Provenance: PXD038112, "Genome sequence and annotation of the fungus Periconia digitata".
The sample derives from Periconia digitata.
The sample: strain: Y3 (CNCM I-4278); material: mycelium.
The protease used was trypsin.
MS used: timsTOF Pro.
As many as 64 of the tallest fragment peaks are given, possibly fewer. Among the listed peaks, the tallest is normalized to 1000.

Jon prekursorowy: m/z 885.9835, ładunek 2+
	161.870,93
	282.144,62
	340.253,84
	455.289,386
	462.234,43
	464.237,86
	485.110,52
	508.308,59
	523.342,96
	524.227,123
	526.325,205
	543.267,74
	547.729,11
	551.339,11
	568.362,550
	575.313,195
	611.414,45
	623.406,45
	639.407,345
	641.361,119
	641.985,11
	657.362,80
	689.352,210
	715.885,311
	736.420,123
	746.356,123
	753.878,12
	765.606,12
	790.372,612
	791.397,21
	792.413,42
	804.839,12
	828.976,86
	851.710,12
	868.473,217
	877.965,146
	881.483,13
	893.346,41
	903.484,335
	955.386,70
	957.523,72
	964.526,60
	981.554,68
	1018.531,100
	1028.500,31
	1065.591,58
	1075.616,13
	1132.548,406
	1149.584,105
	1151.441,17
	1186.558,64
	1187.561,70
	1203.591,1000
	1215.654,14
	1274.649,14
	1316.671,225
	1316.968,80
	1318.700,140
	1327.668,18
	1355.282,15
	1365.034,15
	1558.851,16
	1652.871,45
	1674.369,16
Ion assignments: y4 (462.234), y5 +L (575.313), y6 +N (689.352), y8 +IT (903.484), y9 +D (1018.531), y10 +N (1132.548), y11 +A (1203.591), y12 +L (1316.671), b4 (455.289), b5 +L (568.362), b6 +A (639.407), b8 +ND (868.473), b9 +I (981.554), y11-17 (1186.558), b7-17 (736.420), b9-17 (964.526), b10-17 (1065.591), a6 (611.414), y11-17 M+1 (1187.561)
First choice: LDILLANDITNLDTAR [firm]
Elemental formula: C76H131N21O27; Precursor error: +0.1 ppm; Explained intensity: 57%; Cleavages seen: 9 of 15; From protein: NADP-dependent oxidoreductase domain-containing protein (PDIGIT_LOCUS3371, A0A9W4U8X3); Location: 27-42; Peptide ends: one end was not made by the enzyme